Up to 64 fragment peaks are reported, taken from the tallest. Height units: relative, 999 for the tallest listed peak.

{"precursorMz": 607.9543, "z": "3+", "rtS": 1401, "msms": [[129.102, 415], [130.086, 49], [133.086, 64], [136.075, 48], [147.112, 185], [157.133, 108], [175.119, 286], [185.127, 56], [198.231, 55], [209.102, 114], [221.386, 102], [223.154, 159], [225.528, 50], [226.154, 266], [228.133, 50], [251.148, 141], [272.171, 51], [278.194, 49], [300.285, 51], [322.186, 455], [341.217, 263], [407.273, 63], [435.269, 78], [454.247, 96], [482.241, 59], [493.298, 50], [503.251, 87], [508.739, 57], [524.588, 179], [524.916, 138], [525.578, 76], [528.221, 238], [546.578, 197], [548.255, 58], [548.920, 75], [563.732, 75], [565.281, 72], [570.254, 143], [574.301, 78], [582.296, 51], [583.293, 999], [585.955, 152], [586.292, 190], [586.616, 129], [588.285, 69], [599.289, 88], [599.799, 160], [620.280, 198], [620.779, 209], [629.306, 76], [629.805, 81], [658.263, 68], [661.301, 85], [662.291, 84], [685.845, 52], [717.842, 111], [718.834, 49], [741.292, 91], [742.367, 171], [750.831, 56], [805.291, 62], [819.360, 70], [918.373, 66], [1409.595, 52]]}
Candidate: IAHIM(ox)GPPDRC(diox)EHAAR (confidence 0.35)
Measured neutral mass: 1820.841 Da
Peak labels: 157.133 [a2]; 175.119 [y1]; 185.127 [b2]; 322.186 [b3]; 407.273 [a4]; 435.269 [b4]; 454.247 [y4]; 546.578 [y14+++]; 565.281 [y5-H2O]; 570.254 [y15+++]; 582.296 [b5]; 583.293 [y5]; 586.616 [parent-CH4SO+++]; 620.280 [b11++]; 620.779 [y11++]; 718.834 [y13-CH4SO++]; 750.831 [y13++]; 819.360 [y14++]

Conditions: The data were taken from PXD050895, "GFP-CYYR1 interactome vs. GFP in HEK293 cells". The sample analysed here came from Homo sapiens. Conditions of this sample: strain: HEK293; material: cell lysate; extract: GFP-Trap affinity pull-down. Proteolytic enzyme: trypsin. The measurements used Q Exactive HF-X as the mass spectrometer and HCD for fragmentation.